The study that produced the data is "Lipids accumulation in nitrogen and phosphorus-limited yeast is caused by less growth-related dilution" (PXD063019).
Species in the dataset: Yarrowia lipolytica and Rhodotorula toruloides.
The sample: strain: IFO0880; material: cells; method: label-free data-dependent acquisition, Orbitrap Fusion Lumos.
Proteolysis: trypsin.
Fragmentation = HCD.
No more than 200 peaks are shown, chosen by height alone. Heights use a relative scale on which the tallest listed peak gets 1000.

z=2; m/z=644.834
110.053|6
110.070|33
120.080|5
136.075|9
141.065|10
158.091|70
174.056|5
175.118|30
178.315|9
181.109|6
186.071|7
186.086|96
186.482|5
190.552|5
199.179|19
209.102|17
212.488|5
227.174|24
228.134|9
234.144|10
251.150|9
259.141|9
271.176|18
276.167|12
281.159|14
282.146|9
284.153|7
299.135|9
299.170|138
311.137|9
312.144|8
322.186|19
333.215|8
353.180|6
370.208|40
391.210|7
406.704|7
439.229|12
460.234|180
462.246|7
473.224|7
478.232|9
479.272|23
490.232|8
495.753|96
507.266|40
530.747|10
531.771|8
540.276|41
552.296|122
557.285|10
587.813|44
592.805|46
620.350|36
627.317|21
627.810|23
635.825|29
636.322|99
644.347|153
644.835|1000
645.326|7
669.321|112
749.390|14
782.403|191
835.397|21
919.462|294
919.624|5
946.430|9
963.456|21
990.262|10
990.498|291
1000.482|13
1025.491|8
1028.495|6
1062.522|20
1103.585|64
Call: NALAHLETYTR
Certainty: 99%
Close rivals: none
Bond coverage: 10 of 10
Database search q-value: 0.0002
Precursor neutral mass: 1287.653 Da
Fragment ions: 110.070 [immonium H]; 136.075 [immonium Y]; 158.091 [a2]; 175.118 [y1]; 181.109 [int(AH-CO)]; 186.086 [b2]; 209.102 [int(AH)]; 251.150 [int(HL)]; 259.141 [y2-NH3]; 271.176 [a3]; 276.167 [y2]; 281.159 [b3-H2O]; 282.146 [b3-NH3]; 299.170 [b3]; 322.186 [int(LAH)]; 353.180 [b4-NH3]; 370.208 [b4]; 439.229 [y3]; 460.234 [y7 2+]; 479.272 [a5]; 495.753 [y8 2+]; 507.266 [b5]; 540.276 [y4]; 552.296 [y9 2+]; 587.813 [y10 2+]; 620.350 [b6]; 635.825 [precursor-H2O 2+]; 636.322 [precursor-NH3 2+]; 644.835 [precursor 2+]; 669.321 [y5]; 749.390 [b7]; 782.403 [y6]; 919.462 [y7]; 990.498 [y8]; 1103.585 [y9]